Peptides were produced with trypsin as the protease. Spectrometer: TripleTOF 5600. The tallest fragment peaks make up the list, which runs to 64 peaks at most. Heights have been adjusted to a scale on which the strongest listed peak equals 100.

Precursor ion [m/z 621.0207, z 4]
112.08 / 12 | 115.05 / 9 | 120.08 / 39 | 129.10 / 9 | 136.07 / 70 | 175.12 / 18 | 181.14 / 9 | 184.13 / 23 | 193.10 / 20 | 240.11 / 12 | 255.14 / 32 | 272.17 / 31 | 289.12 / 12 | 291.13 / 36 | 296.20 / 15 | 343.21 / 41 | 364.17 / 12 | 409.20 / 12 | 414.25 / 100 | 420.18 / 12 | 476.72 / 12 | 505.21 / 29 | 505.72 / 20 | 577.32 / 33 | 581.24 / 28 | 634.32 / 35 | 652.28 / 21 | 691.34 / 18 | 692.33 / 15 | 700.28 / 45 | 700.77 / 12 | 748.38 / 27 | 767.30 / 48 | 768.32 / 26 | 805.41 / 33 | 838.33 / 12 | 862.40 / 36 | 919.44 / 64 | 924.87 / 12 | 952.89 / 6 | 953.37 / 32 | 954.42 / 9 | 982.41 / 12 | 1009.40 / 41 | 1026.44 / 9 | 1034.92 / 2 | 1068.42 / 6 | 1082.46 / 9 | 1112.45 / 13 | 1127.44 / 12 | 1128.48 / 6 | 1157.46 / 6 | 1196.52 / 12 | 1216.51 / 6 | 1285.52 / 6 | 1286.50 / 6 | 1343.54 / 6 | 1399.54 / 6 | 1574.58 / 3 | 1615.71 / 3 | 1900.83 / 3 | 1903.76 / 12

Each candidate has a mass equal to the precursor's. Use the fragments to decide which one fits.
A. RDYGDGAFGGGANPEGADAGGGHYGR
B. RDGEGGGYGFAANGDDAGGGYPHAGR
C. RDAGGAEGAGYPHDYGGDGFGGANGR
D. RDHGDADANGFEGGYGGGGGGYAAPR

D
Totals of matched b and y ions: 1 for A, 1 for B, 1 for C and 22 for D.

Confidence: 0.99
Explained peaks:
  120.08 Imm-F
  136.07 Imm-Y
  175.12 y1
  255.14 y2-17
  272.17 y2
  291.13 b5(2+)
  343.21 y3
  414.25 y4
  505.21 b10(2+)
  577.32 y5
  581.24 b5
  634.32 y6
  652.28 b6
  691.34 y7
  700.28 b14(2+)
  748.38 y8
  767.30 b7
  805.41 y9
  919.44 y11
  952.89 b21(2+)
  1009.40 b10
  1196.52 y14
  1285.52 b12
  1399.54 b14
  1900.83 y21